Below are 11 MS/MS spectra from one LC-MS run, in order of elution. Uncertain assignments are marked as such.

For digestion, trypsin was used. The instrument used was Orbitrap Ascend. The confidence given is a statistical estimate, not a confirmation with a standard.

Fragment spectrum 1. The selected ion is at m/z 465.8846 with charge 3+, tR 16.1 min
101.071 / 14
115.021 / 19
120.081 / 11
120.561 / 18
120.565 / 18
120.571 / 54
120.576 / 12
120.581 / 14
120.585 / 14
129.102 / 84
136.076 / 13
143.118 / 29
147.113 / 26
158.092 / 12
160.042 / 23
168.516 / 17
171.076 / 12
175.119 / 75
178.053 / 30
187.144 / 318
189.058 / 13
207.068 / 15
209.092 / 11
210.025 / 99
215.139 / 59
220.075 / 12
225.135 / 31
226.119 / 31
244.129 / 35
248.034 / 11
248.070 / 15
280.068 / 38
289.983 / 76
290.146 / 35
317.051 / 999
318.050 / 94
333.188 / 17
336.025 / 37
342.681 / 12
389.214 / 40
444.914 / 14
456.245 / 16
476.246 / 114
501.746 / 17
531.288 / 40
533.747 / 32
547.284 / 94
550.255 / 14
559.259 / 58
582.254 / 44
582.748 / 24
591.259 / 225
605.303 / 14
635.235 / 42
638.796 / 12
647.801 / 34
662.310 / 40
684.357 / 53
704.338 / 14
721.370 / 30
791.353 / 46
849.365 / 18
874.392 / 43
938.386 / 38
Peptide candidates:
  TLDKM[Oxidation]EDASVDR [0.99]
Mass error: -2.0 ppm
Fragment matches: 158.09 y1-NH3; 175.12 y1; 187.14 a2; 215.14 b2; 290.15 y2; 389.21 y3; 476.25 y4; 501.75 y9-CH4SO++; 533.75 y9++; 547.28 y5; 559.26 y10-CH4SO++; 582.25 y10-H2O++; 582.75 y10-NH3++; 591.26 y10++; 638.80 y11-H2O++; 647.80 y11++; 662.31 y6; 791.35 y7; 849.37 b7; 874.39 y8-CH4SO; 938.39 y8

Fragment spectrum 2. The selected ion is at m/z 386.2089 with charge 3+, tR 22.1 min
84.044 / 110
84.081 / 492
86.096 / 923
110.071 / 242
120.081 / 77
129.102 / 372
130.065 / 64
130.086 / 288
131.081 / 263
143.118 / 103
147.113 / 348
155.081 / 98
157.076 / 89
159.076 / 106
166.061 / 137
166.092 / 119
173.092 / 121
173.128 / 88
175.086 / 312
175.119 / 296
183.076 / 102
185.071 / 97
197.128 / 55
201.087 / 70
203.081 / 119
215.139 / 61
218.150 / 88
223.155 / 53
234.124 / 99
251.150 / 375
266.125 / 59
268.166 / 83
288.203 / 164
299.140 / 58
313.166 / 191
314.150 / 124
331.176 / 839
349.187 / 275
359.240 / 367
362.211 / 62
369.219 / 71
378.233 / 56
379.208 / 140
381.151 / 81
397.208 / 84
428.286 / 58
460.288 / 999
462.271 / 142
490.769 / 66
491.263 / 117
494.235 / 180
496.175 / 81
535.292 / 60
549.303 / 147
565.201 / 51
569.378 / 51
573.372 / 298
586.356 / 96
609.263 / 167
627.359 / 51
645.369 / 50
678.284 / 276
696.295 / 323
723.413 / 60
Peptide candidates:
  SAQFHASPIAK [0.99]
Mass error: +1.0 ppm
Fragment matches: 84.04 Imm-Q-NH3; 84.08 Imm-K-NH3; 86.10 Imm-L/I; 110.07 Imm-H; 120.08 Imm-F; 129.10 y1-H2O; 130.09 y1-NH3; 131.08 a2; 147.11 y1; 159.08 b2; 218.15 y2; 362.21 y7++; 428.29 y4; 490.77 y9-H2O++; 491.26 y9-NH3++; 535.29 y10++; 586.36 y6; 723.41 y7

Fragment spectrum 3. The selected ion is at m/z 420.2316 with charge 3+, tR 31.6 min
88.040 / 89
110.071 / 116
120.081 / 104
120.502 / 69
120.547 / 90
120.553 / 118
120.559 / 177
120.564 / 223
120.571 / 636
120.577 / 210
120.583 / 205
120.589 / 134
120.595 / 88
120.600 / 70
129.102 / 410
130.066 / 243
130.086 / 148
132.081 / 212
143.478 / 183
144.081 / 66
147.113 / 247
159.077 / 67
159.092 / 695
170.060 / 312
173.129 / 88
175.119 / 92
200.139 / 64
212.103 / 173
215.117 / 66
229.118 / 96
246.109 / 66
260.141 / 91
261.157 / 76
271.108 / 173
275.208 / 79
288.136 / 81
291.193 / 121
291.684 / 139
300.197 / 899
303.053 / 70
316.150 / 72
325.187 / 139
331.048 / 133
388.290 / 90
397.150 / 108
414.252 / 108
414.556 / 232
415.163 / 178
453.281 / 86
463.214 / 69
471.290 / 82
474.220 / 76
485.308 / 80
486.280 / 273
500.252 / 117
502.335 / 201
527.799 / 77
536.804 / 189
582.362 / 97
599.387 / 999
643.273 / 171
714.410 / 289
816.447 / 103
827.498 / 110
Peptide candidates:
  WTGSLDPNLKK [0.99]
Mass error: +1.0 ppm
Fragment matches: 88.04 Imm-D; 129.10 y1-H2O; 130.09 y1-NH3; 147.11 y1; 159.08 internal TG; 159.09 Imm-W; 212.10 internal PN; 229.12 internal LD; 246.11 internal TGS; 260.14 a2; 275.21 y2; 288.14 b2; 291.68 y5-NH3++; 300.20 y5++; 316.15 internal SLD; 325.19 internal PNL; 388.29 y3; 414.25 y7++; 414.56 p-NH3+++; 453.28 internal PNLK; 485.31 y4-NH3; 486.28 y9++; 502.34 y4; 527.80 y10-H2O++; 536.80 y10++; 582.36 y5-NH3; 599.39 y5; 714.41 y6; 827.50 y7

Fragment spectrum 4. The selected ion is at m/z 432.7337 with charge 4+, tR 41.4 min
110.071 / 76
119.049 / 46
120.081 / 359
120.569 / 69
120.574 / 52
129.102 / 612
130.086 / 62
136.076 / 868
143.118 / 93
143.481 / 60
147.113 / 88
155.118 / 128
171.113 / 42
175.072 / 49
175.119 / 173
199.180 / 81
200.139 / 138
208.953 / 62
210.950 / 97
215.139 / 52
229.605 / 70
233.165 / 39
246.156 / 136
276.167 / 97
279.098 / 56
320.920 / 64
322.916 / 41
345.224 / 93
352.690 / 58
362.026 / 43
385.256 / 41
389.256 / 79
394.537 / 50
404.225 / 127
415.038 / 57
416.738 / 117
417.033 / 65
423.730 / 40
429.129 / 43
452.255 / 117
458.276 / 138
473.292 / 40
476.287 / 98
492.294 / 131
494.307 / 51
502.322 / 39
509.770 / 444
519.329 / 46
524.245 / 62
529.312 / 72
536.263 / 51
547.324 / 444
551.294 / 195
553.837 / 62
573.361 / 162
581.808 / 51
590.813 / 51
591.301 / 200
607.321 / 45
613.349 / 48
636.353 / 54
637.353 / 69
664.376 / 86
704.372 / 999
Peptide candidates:
  KFISAYDAKPDFVAR [0.99]
Mass error: +0.8 ppm
Fragment matches: 120.08 Imm-F; 136.08 Imm-Y; 143.12 internal VA-CO; 171.11 internal VA; 175.12 y1; 200.14 internal AK; 246.16 y2; 279.10 internal YD; 345.22 y3; 352.69 y6++; 389.26 b3; 394.54 y10+++; 416.74 y7++; 452.26 y8++; 458.28 b4-H2O; 476.29 b4; 492.29 y4; 509.77 y9++; 519.33 a5; 529.31 b5-H2O; 547.32 b5; 591.30 y10++; 607.32 y5; 704.37 y6

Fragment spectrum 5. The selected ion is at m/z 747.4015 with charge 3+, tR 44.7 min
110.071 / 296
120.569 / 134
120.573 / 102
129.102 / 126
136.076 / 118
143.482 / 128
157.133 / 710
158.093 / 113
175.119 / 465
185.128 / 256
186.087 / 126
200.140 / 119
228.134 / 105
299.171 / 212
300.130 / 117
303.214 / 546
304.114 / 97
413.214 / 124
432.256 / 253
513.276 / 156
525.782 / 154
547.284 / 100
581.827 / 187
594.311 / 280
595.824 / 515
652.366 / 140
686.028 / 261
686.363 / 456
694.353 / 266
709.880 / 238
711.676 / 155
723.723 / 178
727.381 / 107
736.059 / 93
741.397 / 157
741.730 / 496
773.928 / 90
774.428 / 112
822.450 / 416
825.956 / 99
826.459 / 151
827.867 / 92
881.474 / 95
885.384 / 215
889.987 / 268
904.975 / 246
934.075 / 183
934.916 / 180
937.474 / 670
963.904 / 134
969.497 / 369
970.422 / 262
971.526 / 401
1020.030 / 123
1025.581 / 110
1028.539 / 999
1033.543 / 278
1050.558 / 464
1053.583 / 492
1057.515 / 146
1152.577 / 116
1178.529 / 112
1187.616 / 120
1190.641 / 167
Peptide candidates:
  VILSMMTTSLLIDNERLYK [0.60]
Fragment matches: 129.10 y1-H2O; 136.08 Imm-Y; 525.78 y8++; 741.40 p-H2O+++; 741.73 p-NH3+++; 774.43 y13-H2O++; 822.45 y6; 937.47 y7; 1050.56 y8

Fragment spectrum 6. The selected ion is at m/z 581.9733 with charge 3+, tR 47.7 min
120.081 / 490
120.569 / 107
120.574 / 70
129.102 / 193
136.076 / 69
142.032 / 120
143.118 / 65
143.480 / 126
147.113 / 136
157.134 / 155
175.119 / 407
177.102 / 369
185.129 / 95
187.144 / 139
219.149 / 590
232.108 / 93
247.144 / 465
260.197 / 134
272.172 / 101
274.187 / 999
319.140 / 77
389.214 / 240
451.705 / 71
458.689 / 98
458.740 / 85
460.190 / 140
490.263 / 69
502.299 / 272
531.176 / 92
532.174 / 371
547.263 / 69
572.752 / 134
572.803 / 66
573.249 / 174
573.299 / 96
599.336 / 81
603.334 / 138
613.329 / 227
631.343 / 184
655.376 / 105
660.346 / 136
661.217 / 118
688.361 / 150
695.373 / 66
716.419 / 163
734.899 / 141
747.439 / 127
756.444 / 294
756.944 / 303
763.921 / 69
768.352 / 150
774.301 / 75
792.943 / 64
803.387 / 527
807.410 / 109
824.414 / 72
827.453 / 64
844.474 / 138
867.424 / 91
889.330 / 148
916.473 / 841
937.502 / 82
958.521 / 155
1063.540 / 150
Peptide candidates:
  RFDQLFLEYKEQK [0.90]
Mass error: -0.6 ppm
Fragment matches: 120.08 Imm-F; 129.10 y1-H2O; 136.08 Imm-Y; 147.11 y1; 547.26 b4; 599.34 y9++; 660.35 b5; 695.37 y5; 807.41 b6; 824.41 y6; 937.50 y7

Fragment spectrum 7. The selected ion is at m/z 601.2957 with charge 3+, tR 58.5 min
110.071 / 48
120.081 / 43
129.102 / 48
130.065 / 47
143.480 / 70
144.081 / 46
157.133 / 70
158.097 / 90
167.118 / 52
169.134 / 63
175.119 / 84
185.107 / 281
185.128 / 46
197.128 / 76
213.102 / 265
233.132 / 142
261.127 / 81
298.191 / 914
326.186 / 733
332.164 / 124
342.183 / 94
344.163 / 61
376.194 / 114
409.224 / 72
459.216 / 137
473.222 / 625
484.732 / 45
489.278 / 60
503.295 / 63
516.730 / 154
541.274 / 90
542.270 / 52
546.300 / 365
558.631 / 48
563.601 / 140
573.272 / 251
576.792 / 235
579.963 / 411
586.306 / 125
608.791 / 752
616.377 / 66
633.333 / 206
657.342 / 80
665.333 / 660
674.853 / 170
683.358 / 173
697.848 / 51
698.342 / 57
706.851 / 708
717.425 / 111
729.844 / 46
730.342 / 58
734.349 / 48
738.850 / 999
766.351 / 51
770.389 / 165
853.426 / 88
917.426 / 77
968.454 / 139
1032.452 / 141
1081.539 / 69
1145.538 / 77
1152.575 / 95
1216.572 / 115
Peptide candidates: unidentified

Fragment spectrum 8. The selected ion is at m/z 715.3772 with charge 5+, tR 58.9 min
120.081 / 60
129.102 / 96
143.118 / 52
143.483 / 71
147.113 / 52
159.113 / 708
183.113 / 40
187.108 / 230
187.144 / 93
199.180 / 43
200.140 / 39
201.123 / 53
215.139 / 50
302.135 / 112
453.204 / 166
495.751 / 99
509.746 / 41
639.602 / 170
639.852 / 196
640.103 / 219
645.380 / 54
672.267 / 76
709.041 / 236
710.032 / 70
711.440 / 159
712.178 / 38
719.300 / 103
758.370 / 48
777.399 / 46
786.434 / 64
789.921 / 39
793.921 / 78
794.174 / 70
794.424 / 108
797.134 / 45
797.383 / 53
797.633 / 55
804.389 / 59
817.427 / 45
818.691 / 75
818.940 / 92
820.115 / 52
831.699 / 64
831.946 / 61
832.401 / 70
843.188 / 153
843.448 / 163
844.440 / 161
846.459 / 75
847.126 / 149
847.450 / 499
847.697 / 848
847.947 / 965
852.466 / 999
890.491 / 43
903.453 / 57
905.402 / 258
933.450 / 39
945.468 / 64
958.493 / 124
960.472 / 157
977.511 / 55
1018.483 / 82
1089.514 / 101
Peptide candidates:
  SVDVDKNM[Oxidation]IPTGNIVDREIATFNSTKPTVLGPK [0.90]
Mass error: -1.7 ppm
Fragment matches: 120.08 Imm-F; 129.10 y1-H2O; 147.11 y1; 159.11 a2; 187.11 b2; 302.14 b3; 453.20 b8++; 509.75 b9++; 711.44 y7; 758.37 b7; 786.43 y22+++; 820.12 y23+++; 852.47 y24+++; 905.40 b8; 1018.48 b9

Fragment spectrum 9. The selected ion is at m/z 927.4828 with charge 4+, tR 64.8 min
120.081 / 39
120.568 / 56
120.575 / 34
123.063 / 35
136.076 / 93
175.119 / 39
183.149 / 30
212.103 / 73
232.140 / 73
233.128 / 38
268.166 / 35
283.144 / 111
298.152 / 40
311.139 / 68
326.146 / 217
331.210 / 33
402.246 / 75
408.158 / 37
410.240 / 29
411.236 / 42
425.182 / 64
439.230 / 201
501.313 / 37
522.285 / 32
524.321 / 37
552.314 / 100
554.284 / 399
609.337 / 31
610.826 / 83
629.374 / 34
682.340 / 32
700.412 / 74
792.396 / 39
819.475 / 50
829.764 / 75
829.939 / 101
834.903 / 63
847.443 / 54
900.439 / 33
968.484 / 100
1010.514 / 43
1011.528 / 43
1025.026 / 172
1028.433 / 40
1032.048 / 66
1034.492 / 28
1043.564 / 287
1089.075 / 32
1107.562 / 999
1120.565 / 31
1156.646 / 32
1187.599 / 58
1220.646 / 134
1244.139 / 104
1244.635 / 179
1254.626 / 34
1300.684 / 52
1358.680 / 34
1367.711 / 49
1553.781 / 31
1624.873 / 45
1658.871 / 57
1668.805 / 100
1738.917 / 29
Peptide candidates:
  YFNPIGAHPSGLIGEDPLGIPNNLLPYM[Oxidation]AQVAVGR [0.99]
Mass error: +1.2 ppm
Fragment matches: 120.08 Imm-F; 136.08 Imm-Y; 175.12 y1; 212.10 internal NP; 232.14 y2; 268.17 internal PIG; 283.14 a2; 311.14 b2; 326.15 internal PNN; 331.21 y3; 402.25 y4; 408.16 b3-NH3; 425.18 b3; 439.23 internal IPNN; 501.31 y5; 522.29 y10-CH4SO++; 552.31 internal PNNLL; 554.28 y10++; 610.83 y11++; 629.37 y6; 700.41 y7; 829.94 y15++; 834.90 b16++; 847.44 y8; 900.44 b8; 968.48 b19++; 1010.51 y9; 1025.03 b20++; 1043.56 y10-CH4SO; 1107.56 y10; 1156.65 y11-CH4SO; 1187.60 b23++; 1220.65 y11; 1244.14 b24++; 1244.64 b24++ iso1; 1254.63 b12; 1300.68 b25++; 1367.71 b13; 1553.78 b15; 1658.87 y15; 1668.81 b16

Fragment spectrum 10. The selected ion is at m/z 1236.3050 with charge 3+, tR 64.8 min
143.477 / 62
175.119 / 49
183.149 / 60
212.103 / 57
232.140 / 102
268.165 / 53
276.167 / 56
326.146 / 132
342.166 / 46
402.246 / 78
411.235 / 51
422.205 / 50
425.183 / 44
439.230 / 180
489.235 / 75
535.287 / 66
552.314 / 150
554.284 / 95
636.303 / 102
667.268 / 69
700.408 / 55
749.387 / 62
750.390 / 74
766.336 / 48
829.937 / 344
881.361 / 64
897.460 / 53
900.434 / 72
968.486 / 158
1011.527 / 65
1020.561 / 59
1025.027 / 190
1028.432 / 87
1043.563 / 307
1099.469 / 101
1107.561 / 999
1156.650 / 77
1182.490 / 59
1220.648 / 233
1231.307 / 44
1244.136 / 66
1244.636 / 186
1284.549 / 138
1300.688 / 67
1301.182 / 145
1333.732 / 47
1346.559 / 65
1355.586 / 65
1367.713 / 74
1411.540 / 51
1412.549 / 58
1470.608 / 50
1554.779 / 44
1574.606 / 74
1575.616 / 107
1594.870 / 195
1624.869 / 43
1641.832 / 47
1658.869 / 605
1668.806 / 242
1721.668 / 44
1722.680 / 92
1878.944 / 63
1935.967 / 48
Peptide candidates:
  YFNPIGAHPSGLIGEDPLGIPNNLLPYM[Oxidation]AQVAVGR [0.90]
Mass error: -1.2 ppm
Fragment matches: 175.12 y1; 212.10 internal NP; 232.14 y2; 268.17 internal PIG; 326.15 internal PNN; 402.25 y4; 425.18 b3; 439.23 internal IPNN; 552.31 internal PNNLL; 554.28 y10++; 700.41 y7; 829.94 y15++; 900.43 b8; 968.49 b19++; 1025.03 b20++; 1043.56 y10-CH4SO; 1107.56 y10; 1156.65 y11-CH4SO; 1220.65 y11; 1244.14 b24++; 1244.64 b24++ iso1; 1300.69 b25++; 1301.18 b25++ iso1; 1333.73 y12; 1367.71 b13; 1594.87 y15-CH4SO; 1641.83 y15-NH3; 1658.87 y15; 1668.81 b16; 1878.94 b18; 1935.97 b19
Probable second peptide in the scan: EQVQQQDVDM[Oxidation]EPIEEM[Oxidation]DYDAGGAAFDVDFDDR [z=3] - 667.27 y5; 766.34 y6; 881.36 y7; 1028.43 y8; 1099.47 y9; 1284.55 y12; 1346.56 b11; 1355.59 y13; 1470.61 y14

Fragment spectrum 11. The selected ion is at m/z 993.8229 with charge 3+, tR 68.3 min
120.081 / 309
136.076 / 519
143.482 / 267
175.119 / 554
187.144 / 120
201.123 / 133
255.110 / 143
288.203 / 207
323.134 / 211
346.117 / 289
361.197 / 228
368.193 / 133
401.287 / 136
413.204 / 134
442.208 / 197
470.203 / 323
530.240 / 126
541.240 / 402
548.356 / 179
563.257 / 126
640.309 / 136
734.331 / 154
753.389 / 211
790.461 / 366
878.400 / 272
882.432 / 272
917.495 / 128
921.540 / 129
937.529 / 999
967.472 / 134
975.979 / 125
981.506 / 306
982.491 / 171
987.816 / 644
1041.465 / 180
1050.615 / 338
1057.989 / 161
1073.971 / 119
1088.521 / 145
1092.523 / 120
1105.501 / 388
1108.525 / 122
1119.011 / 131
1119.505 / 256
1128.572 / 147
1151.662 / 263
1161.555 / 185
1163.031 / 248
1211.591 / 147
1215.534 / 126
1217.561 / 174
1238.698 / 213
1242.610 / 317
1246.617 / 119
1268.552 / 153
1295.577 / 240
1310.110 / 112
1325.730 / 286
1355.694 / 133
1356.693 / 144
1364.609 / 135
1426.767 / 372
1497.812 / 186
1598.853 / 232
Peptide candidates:
  GQC[Carbamidomethyl]IAGFDNTGFITATSSTLFNQFLLR [0.99]
Mass error: -4.3 ppm
Fragment matches: 120.08 Imm-F; 175.12 y1; 288.20 y2; 346.12 b3; 401.29 y3; 530.24 b5; 548.36 y4; 734.33 b7; 790.46 y6; 937.53 y7; 987.82 p-H2O+++; 1050.62 y8; 1151.66 y9; 1238.70 y10; 1268.55 b12; 1325.73 y11; 1364.61 b13-NH3; 1426.77 y12; 1497.81 y13; 1598.85 y14